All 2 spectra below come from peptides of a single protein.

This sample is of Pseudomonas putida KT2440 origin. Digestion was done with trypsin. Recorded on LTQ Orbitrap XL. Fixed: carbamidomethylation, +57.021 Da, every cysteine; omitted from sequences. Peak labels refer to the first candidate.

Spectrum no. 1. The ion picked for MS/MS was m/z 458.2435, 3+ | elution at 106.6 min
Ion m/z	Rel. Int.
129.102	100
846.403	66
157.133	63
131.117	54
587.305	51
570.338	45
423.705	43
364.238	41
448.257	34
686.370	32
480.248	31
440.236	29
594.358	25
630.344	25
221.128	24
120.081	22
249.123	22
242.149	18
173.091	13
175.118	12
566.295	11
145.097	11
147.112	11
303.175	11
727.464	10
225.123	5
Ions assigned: 175.118 [y1], 303.175 [y2], 440.236 [y3], 587.305 [y4], 686.370 [y5], 846.403 [y6], 423.705 [y6 2+], 480.248 [y7 2+], 566.295 [y9 2+], 242.149 [b2], 225.123 [b2-NH3], 145.097 [TA-CO internal], 173.091 [TA internal], 120.081 [imm. F]
Candidates, best first:
1) LQTAICVFHQR (99%)

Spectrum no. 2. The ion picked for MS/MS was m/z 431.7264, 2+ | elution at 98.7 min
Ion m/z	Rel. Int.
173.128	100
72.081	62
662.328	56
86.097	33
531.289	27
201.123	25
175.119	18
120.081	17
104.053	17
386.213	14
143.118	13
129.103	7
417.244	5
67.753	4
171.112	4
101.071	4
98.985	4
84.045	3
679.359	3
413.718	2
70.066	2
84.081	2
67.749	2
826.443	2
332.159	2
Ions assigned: 175.119 [y1], 417.244 [y3], 531.289 [y4], 662.328 [y5], 201.123 [b2], 332.159 [b3], 173.128 [a2], 84.045 [imm. E-H2O], 86.097 [imm. L/I], 104.053 [imm. M]
Candidates, best first:
1) SLMNLER (90%)

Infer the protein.
Glutamate synthase [NADPH] large chain (gltB, Q88CV4).

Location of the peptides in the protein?
LQTAICVFHQR (210-220), SLMNLER (564-570).

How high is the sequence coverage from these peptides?
18 of 1481 residues covered (1%).